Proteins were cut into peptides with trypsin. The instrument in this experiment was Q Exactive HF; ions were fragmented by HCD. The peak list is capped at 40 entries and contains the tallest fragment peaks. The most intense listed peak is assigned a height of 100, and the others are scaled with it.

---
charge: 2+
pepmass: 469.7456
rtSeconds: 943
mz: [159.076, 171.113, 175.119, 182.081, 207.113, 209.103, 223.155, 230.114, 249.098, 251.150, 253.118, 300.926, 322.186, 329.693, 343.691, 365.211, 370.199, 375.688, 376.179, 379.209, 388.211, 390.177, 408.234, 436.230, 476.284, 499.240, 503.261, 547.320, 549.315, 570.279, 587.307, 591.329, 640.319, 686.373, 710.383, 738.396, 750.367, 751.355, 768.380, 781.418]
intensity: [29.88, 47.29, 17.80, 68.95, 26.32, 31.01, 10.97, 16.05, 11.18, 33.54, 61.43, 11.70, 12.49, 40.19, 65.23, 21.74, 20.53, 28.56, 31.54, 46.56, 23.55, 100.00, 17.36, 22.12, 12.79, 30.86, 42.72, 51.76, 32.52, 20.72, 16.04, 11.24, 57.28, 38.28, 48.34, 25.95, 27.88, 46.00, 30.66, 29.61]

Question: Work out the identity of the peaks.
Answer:
y3 390.18
y1 182.08
b6^2 343.69
y2 253.12
y5 640.32
b2 171.11
b7^2 379.21
y6-NH3 751.36
y4 503.26
b6 686.37
HI internal 251.15
b5 549.32
y6-NH3^2 376.18
HA internal 209.10
y6 768.38
HIH internal 388.21
b4 436.23
b7-H2O^2 370.20
a4 408.23
IHA internal 322.19
HI-CO internal 223.16

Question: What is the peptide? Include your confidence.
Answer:
1) GIQHIHAY: firm, 99%

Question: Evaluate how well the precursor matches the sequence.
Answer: Calculated m/z: 469.7458; error: -0.4 ppm.

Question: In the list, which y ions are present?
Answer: y1, y2, y3, y4, y5 and y6.

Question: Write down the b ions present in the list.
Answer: b2, b4, b5, b6 and b7.